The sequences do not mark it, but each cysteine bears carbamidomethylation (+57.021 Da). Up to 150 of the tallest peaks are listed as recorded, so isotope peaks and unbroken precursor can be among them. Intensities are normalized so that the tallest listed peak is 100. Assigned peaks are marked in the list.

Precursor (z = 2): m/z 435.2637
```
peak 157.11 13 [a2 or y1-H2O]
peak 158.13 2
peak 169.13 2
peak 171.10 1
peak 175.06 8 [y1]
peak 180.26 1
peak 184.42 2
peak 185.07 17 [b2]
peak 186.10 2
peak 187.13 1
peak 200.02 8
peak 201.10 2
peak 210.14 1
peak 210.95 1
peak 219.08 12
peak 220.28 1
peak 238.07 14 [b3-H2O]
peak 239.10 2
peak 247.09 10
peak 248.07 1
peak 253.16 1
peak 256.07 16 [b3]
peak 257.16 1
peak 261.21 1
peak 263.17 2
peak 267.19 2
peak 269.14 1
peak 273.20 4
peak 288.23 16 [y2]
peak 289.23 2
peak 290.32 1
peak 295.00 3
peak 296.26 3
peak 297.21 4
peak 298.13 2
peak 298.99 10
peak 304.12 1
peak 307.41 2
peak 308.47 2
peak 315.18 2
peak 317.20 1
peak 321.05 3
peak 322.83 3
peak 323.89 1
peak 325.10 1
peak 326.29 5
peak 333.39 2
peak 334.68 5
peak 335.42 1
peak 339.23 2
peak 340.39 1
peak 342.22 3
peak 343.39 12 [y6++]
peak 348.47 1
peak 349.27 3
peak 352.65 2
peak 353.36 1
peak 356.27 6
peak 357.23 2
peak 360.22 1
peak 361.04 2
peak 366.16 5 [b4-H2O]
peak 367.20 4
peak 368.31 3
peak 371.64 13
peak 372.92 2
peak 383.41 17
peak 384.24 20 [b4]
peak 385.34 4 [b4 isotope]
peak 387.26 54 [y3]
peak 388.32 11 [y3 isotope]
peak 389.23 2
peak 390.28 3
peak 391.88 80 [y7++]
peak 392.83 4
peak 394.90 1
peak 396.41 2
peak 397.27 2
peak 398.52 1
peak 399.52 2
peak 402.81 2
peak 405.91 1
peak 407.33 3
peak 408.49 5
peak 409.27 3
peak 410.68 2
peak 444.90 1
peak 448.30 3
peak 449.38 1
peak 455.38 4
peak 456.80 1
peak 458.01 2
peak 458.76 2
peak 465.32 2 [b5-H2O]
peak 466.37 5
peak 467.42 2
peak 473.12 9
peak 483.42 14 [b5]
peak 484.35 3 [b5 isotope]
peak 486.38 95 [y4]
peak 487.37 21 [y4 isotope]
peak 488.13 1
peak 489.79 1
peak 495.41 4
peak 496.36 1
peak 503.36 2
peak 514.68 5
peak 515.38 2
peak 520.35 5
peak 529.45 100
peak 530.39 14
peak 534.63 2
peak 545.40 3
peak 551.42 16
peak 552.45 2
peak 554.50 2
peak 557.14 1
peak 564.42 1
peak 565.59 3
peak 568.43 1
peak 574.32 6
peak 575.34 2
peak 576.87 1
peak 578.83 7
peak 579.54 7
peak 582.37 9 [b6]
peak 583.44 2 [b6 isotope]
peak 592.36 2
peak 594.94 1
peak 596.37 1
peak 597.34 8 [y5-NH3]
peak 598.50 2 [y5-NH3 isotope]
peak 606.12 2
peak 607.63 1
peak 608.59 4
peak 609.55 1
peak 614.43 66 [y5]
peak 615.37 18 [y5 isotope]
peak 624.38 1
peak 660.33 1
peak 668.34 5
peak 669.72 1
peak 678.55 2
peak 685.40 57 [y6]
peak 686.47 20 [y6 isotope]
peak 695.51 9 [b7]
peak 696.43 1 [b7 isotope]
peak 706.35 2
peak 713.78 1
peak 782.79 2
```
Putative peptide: SPAQVVIR
Reliability: confident, 99%
Mods: none; Formula: C38H68N12O11; Monoisotopic mass: 868.5131 Da; Mass error: -0.2 ppm; Matched intensity: 57%; Bonds covered: 7 of 7; Precursor neutral mass: 868.513 Da

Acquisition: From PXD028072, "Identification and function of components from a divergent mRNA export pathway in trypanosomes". Organism(s): Trypanosoma cruzi Dm28c. Experimental condition: strain: Dm28c; genotype: wild type. Digestion protease: trypsin. The peptides were measured on LTQ Orbitrap XL ETD. MS2 resolution: low (0.5 m/z tolerance).